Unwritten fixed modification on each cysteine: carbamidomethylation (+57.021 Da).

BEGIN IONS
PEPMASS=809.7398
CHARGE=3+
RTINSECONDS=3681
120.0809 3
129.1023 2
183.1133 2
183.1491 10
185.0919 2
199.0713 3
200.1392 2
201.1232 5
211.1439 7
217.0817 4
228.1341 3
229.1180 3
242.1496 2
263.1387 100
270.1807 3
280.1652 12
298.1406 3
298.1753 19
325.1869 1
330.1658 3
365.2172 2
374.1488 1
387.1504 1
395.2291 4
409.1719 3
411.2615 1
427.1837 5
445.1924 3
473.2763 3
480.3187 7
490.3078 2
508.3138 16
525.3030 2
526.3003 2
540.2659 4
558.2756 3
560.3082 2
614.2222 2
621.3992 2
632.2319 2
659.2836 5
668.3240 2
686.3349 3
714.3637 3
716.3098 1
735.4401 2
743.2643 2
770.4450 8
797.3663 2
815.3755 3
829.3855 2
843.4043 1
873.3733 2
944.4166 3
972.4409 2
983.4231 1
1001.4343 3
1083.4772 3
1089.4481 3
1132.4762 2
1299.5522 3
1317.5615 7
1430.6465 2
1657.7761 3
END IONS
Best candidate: EVSELQEEGMNAINLPLSPIPF
Match probability: 99%
Modified residues: none | Calculated mass: 2426.2039 Da | Taxon: Homo sapiens | Observed mass: 2426.198 Da | Order not shown by the fragments: E1-V2, S3-E4, N11-A12, N14-L15, P16-L17, P19-I20, P21-F22
Peak identities: 120.0809 imm F; 183.1491 int(LP-CO); 185.0919 int(SP); 199.0713 int(SE-H2O); 200.1392 int(IN-CO); 201.1232 a2; 211.1439 int(LP); 217.0817 int(SE); 228.1341 int(IN); 229.1180 b2; 242.1496 int(LQ); 263.1387 y2; 280.1652 int(PLS-H2O); 298.1406 b3-H2O; 298.1753 int(PLS); 325.1869 int(NLP); 330.1658 int(SEL); 374.1488 int(GMNA); 387.1504 int(QEE); 395.2291 int(PLSP); 411.2615 int(LPLS); 427.1837 b4-H2O; 445.1924 b4; 473.2763 y4; 508.3138 int(PLSPI); 540.2659 b5-H2O; 558.2756 b5; 560.3082 y5; 668.3240 b6-H2O; 686.3349 b6; 770.4450 y7; 797.3663 b7-H2O; 815.3755 b7; 944.4166 b8; 983.4231 b9-H2O; 1001.4343 b9; 1132.4762 b10; 1299.5522 b12-H2O; 1317.5615 b12; 1430.6465 b13; 1657.7761 b15

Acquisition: The biological source of the sample is Homo sapiens. MS2 fragmentation method: HCD.